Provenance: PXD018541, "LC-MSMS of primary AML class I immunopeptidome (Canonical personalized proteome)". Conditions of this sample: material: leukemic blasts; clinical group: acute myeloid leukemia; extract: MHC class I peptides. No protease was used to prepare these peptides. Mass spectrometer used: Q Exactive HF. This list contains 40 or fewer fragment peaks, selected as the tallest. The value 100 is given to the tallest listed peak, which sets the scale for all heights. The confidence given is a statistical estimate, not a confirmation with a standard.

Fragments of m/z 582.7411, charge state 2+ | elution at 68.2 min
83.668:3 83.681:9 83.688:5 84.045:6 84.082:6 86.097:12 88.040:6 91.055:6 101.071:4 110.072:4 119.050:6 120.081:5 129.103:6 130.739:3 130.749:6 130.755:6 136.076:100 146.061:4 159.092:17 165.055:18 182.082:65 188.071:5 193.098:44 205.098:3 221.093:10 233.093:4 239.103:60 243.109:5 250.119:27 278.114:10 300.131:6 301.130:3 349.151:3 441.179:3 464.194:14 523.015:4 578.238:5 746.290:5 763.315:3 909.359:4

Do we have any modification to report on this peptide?
None to report.

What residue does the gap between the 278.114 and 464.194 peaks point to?
Gap: 186.080 | Match: tryptophan (W) | Residue mass: 186.079

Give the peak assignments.
84.045 = imm Q-17, 101.071 = imm Q, 136.076 = imm Y, 159.092 = imm W, 182.082 = y1, 221.093 = y2-18, 239.103 = y2, 243.109 = int. NQ, 250.119 = a2, 278.114 = b2, 300.131 = int. NQG, 301.130 = int. WN, 349.151 = int. QGY, 441.179 = y4-18, 464.194 = b3, 578.238 = b4, 746.290 = b6-17, 763.315 = b6, 909.359 = b7-17

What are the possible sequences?
NYWNQGYGY (prob. 99%)